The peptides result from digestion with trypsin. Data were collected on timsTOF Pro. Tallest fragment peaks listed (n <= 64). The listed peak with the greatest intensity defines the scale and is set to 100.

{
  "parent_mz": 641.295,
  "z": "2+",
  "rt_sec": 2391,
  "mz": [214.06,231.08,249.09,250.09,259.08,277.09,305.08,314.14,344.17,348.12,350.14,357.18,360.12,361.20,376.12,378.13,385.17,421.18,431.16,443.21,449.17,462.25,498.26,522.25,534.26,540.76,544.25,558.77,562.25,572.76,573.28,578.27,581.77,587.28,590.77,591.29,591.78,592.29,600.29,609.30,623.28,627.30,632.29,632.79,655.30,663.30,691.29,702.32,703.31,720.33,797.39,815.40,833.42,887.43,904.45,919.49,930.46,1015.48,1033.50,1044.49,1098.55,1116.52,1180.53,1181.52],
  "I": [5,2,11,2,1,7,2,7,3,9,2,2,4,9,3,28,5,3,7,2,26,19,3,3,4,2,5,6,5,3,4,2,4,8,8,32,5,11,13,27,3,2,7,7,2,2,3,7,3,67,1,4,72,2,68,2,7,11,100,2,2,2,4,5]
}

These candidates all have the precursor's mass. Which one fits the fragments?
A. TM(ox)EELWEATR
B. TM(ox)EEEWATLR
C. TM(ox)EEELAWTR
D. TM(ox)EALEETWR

Option D.

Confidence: 0.99
Explained peaks:
  231.08 b2-H2O
  249.09 b2
  277.09 int(M(ox)E)
  314.14 b3-CH4SO
  344.17 y2-NH3
  348.12 int(M(ox)EA)
  350.14 a3
  360.12 b3-H2O
  361.20 y2
  378.13 b3
  385.17 b4-CH4SO
  421.18 a4
  431.16 b4-H2O
  443.21 int(EALE)
  449.17 b4
  462.25 y3
  498.26 b5-CH4SO
  534.26 a5
  558.77 y9-CH4SO 2+
  562.25 b5
  573.28 y4-H2O
  581.77 y9-H2O 2+
  590.77 y9 2+
  591.29 y4
  609.30 precursor-CH4SO 2+
  627.30 b6-CH4SO
  632.29 precursor-H2O 2+
  632.79 precursor-H2O 2+ M+1
  691.29 b6
  702.32 y5-H2O
  703.31 y5-NH3
  720.33 y5
  815.40 y6-H2O
  833.42 y6
  887.43 y7-NH3
  904.45 y7
  1015.48 y8-H2O
  1033.50 y8
  1180.53 y9
  1181.52 y9 M+1